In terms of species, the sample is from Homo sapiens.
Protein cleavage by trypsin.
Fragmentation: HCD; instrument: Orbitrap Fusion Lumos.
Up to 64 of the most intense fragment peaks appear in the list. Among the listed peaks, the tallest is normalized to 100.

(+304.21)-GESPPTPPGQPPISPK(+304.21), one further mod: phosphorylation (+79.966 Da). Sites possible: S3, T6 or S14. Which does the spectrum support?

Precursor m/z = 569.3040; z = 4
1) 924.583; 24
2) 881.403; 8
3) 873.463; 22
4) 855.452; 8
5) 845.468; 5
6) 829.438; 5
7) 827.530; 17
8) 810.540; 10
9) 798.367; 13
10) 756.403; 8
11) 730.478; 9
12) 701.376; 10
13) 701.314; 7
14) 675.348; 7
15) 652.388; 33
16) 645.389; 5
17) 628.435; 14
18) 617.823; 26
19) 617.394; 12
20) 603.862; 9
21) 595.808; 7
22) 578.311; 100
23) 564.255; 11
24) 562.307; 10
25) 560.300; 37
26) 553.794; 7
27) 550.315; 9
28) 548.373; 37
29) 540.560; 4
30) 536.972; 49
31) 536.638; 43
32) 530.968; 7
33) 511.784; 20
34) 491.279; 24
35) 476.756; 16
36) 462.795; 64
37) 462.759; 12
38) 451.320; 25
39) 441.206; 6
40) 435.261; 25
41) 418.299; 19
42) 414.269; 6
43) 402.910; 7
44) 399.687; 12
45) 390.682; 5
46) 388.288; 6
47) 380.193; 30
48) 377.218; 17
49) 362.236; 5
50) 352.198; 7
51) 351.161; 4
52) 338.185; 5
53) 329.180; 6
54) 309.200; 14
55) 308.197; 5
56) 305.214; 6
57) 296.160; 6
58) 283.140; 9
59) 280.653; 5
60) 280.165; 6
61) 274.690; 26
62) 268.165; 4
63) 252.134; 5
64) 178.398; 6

The site is S14, that is, (+304.21)-GESPPTPPGQPPIS(+79.97)PK(+304.21). Ion evidence (y6^2 at 511.784, y10^2 at 701.376 and b6 at 873.463) fits S14, not T6. Supporting ion data: y6^2 at 511.784, b3 at 578.311 and b6 at 873.463. Fit: S14, not S3.

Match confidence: very high
Assigned peaks:
252.134  int(PPG)
274.690  y2^2
283.140  int(PGQ)
296.160  int(PPT)
305.214  tag ion
308.197  int(PPI)
309.200  y3-H3PO4^2
362.236  b1
380.193  int(PPGQ)
414.269  y5-H3PO4^2
451.320  y1
462.795  y6-H3PO4^2
491.279  b2
511.784  y6^2
548.373  y2
550.315  a3
560.300  b3-H2O
578.311  b3
595.808  y8-NH3^2
603.862  y9-H3PO4^2
617.394  y3-H3PO4
652.388  y10-H3PO4^2
701.376  y10^2
730.478  y4-H3PO4
827.530  y5-H3PO4
845.468  a6
855.452  b6-H2O
873.463  b6
924.583  y6-H3PO4